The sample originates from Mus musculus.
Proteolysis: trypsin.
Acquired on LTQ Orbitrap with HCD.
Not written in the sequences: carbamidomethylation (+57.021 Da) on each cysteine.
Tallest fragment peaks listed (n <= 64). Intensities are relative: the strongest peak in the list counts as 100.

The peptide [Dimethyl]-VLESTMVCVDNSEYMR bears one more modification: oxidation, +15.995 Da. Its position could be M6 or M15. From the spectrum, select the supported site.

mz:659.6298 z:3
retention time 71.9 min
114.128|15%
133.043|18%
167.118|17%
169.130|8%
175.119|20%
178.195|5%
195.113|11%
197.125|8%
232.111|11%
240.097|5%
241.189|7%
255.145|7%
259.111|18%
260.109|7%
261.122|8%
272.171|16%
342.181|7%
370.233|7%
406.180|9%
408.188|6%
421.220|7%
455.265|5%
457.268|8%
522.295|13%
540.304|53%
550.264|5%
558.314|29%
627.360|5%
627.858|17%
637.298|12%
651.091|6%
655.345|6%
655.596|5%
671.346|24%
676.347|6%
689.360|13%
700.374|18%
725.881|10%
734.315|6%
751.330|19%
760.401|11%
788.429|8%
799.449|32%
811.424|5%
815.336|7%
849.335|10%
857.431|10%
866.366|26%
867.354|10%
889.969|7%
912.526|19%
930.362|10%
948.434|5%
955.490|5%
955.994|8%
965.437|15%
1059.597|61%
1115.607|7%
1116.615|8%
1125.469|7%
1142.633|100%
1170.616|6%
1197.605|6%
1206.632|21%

site: M15 | peptide: [Dimethyl]-VLESTMVCVDNSEYM[Oxidation]R. M15, not M6, is consistent with b6+ at 689.360, b7+ at 788.429 and y7+ at 930.362.

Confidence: strong, 90%
Peak annotations:
175.119  y1+
815.336  y6+
930.362  y7+
241.189  b2+
370.233  b3+
457.268  b4+
558.314  b5+
689.360  b6+
788.429  b7+
421.220  y3-CH4SO+
550.264  y4-CH4SO+
637.298  y5-CH4SO+
866.366  y7-CH4SO+
965.437  y8-CH4SO+
1125.469  y9-CH4SO+
540.304  b5-H2O+
671.346  b6-H2O+
133.043  immonium C(cam)